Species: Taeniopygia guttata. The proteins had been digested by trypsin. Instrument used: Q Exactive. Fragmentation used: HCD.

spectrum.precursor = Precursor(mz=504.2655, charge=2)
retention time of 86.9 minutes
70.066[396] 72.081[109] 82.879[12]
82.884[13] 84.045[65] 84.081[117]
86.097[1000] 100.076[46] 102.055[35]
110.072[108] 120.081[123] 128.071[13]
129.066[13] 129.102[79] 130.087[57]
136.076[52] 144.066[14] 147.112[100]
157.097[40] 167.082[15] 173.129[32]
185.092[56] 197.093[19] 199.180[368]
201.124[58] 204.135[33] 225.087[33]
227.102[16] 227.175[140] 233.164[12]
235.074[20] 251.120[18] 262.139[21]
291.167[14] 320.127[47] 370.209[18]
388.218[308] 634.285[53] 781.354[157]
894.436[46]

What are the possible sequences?
ILFMDPSGK - 99%

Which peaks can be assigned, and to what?
y(1) = 147.11, y(2) = 204.14, y(3) = 291.17, y(4) = 388.22, y(6) = 634.29, y(7) = 781.35, y(8) = 894.44, b(2) = 227.18, y(1)-H2O = 129.10, y(1)-NH3 = 130.09, y(4)-H2O = 370.21, a(2) = 199.18, int(PS-CO) = 157.10, int(PS-H2O) = 167.08, int(PS) = 185.09, P immonium = 70.07, K-NH3 immonium = 84.08, L/I immonium = 86.10, F immonium = 120.08

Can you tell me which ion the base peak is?
It is L/I immonium at m/z 86.097: the immonium ion of leucine or isoleucine.

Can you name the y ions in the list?
y1, y2, y3, y4, y6, y7 and y8.